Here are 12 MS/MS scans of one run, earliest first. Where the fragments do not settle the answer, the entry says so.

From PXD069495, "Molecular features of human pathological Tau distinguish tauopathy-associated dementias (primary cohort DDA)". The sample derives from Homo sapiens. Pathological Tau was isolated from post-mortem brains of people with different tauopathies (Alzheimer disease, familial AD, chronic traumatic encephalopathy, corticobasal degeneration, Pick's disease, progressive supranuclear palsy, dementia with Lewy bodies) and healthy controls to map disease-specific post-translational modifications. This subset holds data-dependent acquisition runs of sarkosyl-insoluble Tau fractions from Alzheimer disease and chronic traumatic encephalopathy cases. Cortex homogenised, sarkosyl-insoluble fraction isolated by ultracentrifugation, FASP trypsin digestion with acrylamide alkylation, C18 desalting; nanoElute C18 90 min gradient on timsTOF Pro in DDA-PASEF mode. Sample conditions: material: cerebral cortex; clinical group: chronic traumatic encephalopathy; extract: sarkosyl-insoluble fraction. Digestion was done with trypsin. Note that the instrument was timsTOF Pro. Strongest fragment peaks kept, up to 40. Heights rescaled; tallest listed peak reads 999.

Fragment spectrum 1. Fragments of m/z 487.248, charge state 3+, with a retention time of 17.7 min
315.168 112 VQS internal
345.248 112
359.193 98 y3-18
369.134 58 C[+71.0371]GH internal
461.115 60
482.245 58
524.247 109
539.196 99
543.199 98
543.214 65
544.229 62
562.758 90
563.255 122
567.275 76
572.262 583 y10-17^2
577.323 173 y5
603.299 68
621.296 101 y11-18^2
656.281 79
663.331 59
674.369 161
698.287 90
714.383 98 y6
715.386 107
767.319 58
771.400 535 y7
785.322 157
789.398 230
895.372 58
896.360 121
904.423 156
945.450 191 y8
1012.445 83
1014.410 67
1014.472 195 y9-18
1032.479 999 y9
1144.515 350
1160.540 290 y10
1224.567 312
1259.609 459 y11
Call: TVVQSC[+71.0371]GHSLETK [secure]

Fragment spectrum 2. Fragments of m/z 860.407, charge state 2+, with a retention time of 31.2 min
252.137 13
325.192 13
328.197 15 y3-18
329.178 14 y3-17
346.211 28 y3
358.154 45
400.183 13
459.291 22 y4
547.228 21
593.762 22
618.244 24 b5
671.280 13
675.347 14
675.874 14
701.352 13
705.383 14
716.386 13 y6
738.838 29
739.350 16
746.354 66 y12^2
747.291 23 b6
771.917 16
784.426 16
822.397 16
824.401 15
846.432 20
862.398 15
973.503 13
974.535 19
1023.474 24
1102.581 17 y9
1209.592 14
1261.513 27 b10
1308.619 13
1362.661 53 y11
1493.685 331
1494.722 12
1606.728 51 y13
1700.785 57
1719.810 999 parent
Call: IDEMEEKEQELQAK [secure]

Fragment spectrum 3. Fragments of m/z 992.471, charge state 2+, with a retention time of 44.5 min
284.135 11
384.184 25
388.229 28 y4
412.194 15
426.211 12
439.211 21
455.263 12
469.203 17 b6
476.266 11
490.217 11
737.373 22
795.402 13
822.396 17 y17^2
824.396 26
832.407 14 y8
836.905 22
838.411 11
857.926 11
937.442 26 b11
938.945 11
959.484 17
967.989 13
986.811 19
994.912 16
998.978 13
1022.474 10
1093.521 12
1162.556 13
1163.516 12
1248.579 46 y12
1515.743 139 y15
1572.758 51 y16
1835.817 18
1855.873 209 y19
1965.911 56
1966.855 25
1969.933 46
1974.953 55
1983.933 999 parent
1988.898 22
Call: GAPDAGPGLSNSQELDSGVGR [probable]

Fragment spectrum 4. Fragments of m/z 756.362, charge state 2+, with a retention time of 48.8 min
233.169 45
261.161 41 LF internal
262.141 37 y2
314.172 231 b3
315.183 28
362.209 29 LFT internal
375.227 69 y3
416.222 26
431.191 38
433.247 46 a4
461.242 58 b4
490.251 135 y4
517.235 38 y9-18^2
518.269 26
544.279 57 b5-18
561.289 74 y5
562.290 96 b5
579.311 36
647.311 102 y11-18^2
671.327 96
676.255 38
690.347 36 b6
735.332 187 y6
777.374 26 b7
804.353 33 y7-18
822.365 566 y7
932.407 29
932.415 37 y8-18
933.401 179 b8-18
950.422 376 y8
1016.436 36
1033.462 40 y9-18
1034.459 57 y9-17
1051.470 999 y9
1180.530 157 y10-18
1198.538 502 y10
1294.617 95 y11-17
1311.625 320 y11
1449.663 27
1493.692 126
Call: AELFTQSC[+71.0371]ADLDK [secure]

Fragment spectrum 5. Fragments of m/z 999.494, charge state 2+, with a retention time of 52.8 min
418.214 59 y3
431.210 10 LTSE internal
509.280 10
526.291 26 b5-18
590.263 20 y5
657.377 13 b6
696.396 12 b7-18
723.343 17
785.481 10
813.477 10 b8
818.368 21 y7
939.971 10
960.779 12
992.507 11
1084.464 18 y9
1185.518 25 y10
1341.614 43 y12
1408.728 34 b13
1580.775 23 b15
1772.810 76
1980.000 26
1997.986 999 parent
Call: LLTSELGVTEHVEGDPC[+71.0371]K [probable]

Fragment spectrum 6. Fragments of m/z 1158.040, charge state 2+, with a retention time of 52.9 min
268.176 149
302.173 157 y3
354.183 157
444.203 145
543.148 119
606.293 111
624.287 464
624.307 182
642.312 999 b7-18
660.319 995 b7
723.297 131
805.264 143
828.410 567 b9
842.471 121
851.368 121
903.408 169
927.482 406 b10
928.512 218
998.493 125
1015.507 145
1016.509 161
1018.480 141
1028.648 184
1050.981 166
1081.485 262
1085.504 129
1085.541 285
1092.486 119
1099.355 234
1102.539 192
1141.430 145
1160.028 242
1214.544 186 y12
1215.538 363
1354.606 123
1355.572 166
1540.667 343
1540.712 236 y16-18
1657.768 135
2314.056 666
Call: SSPTTSVPAVSSPPM[+15.9949]GNQSGQSVP [uncertain]

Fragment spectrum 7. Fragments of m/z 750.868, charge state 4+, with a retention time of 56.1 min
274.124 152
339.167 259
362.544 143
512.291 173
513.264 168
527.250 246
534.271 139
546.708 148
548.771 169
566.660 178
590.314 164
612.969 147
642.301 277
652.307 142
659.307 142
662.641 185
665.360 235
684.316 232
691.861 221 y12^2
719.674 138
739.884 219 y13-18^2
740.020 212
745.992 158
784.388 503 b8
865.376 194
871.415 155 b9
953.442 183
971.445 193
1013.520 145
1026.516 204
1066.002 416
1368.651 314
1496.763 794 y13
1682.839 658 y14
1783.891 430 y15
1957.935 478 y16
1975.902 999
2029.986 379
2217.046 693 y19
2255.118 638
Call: AAEGVQEVSTAC[+71.0371]TWNGRPC[+71.0371]SLSVHIDK [probable]

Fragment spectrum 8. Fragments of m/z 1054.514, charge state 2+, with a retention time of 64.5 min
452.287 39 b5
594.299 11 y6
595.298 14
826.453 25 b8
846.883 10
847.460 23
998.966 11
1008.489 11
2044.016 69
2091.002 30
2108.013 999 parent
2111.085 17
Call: LPGAIC[+71.0371]SLTC[+71.0371]GGADIGTAM[+15.9949]AK [uncertain]

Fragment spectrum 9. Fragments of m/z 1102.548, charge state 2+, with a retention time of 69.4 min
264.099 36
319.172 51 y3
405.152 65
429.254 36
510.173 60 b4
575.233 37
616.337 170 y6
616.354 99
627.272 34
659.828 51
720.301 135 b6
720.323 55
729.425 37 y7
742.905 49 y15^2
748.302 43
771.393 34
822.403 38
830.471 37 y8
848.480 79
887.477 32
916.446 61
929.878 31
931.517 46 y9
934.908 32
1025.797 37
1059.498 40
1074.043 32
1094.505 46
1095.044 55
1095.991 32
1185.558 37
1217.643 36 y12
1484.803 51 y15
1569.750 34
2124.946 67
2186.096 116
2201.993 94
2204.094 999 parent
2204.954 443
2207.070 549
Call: SM[+15.9949]C[+71.0371]TPLPVAAQSTTLPSLSGR [probable]

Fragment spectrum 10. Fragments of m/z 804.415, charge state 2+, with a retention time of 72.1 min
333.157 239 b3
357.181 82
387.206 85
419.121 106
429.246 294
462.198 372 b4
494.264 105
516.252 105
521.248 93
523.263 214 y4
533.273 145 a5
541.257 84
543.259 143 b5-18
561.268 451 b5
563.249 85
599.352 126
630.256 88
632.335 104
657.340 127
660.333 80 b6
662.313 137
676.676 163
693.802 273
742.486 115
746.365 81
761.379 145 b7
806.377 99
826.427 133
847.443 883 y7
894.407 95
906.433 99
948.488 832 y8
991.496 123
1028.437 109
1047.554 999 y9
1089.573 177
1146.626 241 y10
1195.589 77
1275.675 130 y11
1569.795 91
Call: GFQEVVTPNIFNSR [probable]

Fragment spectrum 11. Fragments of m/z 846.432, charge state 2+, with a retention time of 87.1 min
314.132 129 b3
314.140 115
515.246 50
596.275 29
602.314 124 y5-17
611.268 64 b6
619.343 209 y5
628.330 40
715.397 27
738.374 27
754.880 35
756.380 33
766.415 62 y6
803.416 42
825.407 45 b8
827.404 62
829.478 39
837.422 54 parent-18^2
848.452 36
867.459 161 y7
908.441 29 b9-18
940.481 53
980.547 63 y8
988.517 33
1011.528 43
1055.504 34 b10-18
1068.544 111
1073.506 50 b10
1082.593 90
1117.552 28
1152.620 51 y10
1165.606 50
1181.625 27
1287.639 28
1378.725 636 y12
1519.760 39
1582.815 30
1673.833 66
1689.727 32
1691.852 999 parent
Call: SPEPEATLTFPFLDK [secure]

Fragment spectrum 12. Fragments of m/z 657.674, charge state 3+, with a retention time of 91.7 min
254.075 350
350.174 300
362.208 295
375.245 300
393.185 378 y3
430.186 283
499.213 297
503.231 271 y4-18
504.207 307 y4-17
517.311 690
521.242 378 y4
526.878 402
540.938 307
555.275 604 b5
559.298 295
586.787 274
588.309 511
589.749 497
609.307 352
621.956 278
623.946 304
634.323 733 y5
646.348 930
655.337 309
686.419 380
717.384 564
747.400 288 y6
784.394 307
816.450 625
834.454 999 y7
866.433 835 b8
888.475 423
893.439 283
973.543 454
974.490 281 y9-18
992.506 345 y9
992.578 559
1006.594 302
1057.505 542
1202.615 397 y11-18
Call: TPLDQPVDIGTSLIQDMK [probable]